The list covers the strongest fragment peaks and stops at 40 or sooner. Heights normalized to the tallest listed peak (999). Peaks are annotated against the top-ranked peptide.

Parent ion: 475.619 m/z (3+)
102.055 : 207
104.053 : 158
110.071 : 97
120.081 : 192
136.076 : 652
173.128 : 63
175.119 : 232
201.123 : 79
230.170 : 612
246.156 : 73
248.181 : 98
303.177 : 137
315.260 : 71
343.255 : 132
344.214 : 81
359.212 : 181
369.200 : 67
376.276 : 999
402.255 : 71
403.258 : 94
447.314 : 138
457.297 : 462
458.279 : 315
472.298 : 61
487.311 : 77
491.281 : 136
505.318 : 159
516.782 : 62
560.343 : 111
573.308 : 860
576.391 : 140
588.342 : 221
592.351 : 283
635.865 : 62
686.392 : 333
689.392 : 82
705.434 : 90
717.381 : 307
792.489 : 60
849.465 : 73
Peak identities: 376.28 y1 | 573.31 b3 | 136.08 immonium Y | 230.17 tag ion | 686.39 b4 | 458.28 b2 | 102.06 immonium E | 359.21 b1 | 576.39 y3 | 201.12 internal TV | 173.13 internal TV-CO
Peptide candidates:
1. [TMT6plex]-EVDIYTVK[TMT6plex]: 99%
Modified residues: a TMT 6/10/11-plex tag on the N-terminus and a TMT 6/10/11-plex tag on K8 | Molecular formula: C60[13C]8H111N11[15N]2O19 | Calculated mass: 1423.8328 Da | Bonds covered: 6 of 7 | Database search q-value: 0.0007 | Order taken from the database: T6-V7

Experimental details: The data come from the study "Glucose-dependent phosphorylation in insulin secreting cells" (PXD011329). The sample analysed here came from Rattus norvegicus. Sample details: strain: INS-1E; material: cell lysate; medium: Krebs-Ringer bicarbonate HEPES buffer; multiplexed conditions: high glucose 16.7 mM and low glucose 2.5 mM at 5, 30 and 60 min. Protein cleavage by trypsin. The experiment used LTQ Orbitrap Elite as its mass spectrometer.